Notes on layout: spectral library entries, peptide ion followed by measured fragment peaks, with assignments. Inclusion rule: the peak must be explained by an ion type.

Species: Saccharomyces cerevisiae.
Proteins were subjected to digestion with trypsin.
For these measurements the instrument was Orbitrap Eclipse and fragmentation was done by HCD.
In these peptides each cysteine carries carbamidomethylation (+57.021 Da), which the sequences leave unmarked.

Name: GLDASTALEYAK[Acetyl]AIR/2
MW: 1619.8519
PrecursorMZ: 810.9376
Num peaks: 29
136.076 13 imm. Y
143.118 24 a2
159.077 5 internal AS
171.113 13 b2
175.119 20 y1
187.072 5 internal DA
242.151 5 internal AK[Acetyl]
274.104 5 internal DAS
286.141 51 b3
288.204 7 y2
300.156 9 internal LDA
329.183 6 a4
357.178 13 b4
359.241 14 y3
444.209 4 b5
527.247 5 b6-H2O
529.346 16 y4
598.285 8 b7-H2O
600.384 24 y5
616.293 5 b7
763.447 58 y6
892.490 91 y7
1005.574 100 y8
1076.611 68 y9
1177.659 65 y10
1246.673 5 y11-H2O
1264.693 61 y11
1335.729 14 y12
1450.758 12 y13
Confidence in the match: very high

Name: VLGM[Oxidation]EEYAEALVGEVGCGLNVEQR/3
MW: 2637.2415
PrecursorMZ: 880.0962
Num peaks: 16
175.120 32 y1
286.141 13 internal VGE
303.179 12 y2
341.219 12 internal ALVG
432.222 20 y3
645.333 33 y5
815.438 39 y7
838.369 15 b7
975.466 30 y8
1032.489 100 y9
1038.449 14 b9
1109.484 46 b10
1131.558 26 y10
1222.572 17 b11
1317.625 36 y12
1416.696 12 y13
Confidence in the match: high

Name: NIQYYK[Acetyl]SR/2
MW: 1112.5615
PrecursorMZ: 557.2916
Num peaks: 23
126.092 18 imm. K(ac)-NH3
136.076 12 imm. Y
175.120 13 y1
200.140 98 a2
228.135 15 b2
242.151 4 internal IQ
262.152 12 y2
264.135 6 internal QY-CO
292.131 3 internal QY
298.164 3 y4²⁺
338.184 2 b3-H2O
339.167 3 b3-NH3
356.194 10 b3
415.231 4 y3-NH3
432.258 17 y3
434.720 19 y6-H2O²⁺
497.242 2 internal YYK[Acetyl]
595.321 35 y4
741.359 2 y5-NH3
758.384 70 y5
868.432 7 y6-H2O
869.418 20 y6-NH3
886.442 100 y6
Confidence in the match: very high